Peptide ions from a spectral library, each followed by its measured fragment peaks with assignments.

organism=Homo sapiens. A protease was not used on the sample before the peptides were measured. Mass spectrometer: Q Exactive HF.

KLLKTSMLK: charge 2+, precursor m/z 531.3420
1061.678; 1.000 parent / 129.103; 0.121 y1-18 / 933.583; 0.107 y8 / 820.499; 0.106 y7
1044.652; 0.084 / 915.573; 0.054 b8 / 1276.545; 0.034 / 707.414; 0.030 y6
147.113; 0.029 y1 / 1222.533; 0.029 / 1387.577; 0.024 / 275.172; 0.021
802.488; 0.020 b7 / 579.319; 0.019 y5 / 966.416; 0.019 / 522.338; 0.018 parent-18^2+
687.380; 0.018 / 1333.572; 0.016 / 1332.568; 0.015 / 1351.577; 0.014
887.578; 0.013 a8 / 667.344; 0.013 / 242.187; 0.013 b2 / 355.271; 0.013 b3
1205.508; 0.012 / 1461.626; 0.012 / 242.151; 0.012 / 178.154; 0.012
1355.743; 0.011 / 451.304; 0.011
Confidence: 0.99

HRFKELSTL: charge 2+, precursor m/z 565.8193
1130.635; 1.000 parent / 999.539; 0.118 b8 / 898.492; 0.103 b7 / 811.461; 0.084 b6
1112.625; 0.072 / 1094.614; 0.067 / 981.529; 0.055 b8-18 / 1017.552; 0.049
880.481; 0.034 b7-18 / 129.103; 0.034 / 698.376; 0.022 b5 / 971.544; 0.022 a8
233.150; 0.020 y2 / 963.507; 0.020 / 1084.629; 0.017 / 1115.247; 0.016
561.951; 0.015 / 783.466; 0.014 a6 / 569.332; 0.014 b4 / 1119.978; 0.014
560.311; 0.013 / 1114.612; 0.012 / 178.151; 0.012 / 562.041; 0.011
1225.671; 0.011
Confidence: 0.99

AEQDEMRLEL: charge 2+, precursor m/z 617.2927
1033.502; 1.000 y8 / 905.443; 0.772 y7 / 1015.492; 0.503 y8-18 / 129.103; 0.315
790.416; 0.306 y6 / 1016.475; 0.292 y8-17 / 661.373; 0.287 y5 / 173.093; 0.281 a2
201.088; 0.270 b2 / 860.360; 0.203 b7 / 1102.483; 0.176 b9 / 902.407; 0.174
243.135; 0.160 y2-18 / 120.081; 0.135 / 973.444; 0.119 b8 / 885.380; 0.114
1232.617; 0.103 / 530.332; 0.100 y4 / 136.076; 0.083 / 319.112; 0.081
155.082; 0.080 / 1144.533; 0.080 y9-18 / 101.071; 0.079 Imm-Q / 102.055; 0.078 Imm-E
132.102; 0.077 y1 / 110.072; 0.073 / 642.396; 0.072 / 244.093; 0.066 int(QD)
1734.030; 0.065 / 1738.996; 0.064 / 756.338; 0.060 / 774.348; 0.059
329.147; 0.056 b3 / 372.193; 0.053 / 178.153; 0.052 / 1476.768; 0.050
945.450; 0.049 a8 / 643.253; 0.037 / 442.702; 0.036 / 659.322; 0.035
Confidence: 0.99

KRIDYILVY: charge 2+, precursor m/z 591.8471
902.548; 1.000 b7 / 789.464; 0.514 b6 / 1001.617; 0.356 b8 / 874.554; 0.339 a7
888.533; 0.319 / 973.622; 0.201 a8 / 129.103; 0.182 / 761.471; 0.157 a6
281.150; 0.145 y2 / 1182.685; 0.121 parent / 182.082; 0.121 y1 / 136.076; 0.106 Imm-Y
860.537; 0.090 / 147.102; 0.089 / 131.071; 0.086 / 149.081; 0.085
205.108; 0.075 / 771.450; 0.073 b6-18 / 564.290; 0.067 / 775.449; 0.064
903.434; 0.062 / 223.118; 0.060 / 676.380; 0.055 b5 / 239.154; 0.052
173.129; 0.047 / 185.165; 0.045 int(LV-28) / 203.128; 0.043 / 213.160; 0.042 int(LV)
279.145; 0.040 / 205.119; 0.036 / 297.155; 0.036 / 178.154; 0.036
201.124; 0.033 / 129.055; 0.033 / 870.519; 0.032 / 157.134; 0.031
610.333; 0.031 / 513.316; 0.028 b4 / 165.055; 0.025 / 132.103; 0.025
Confidence: 0.99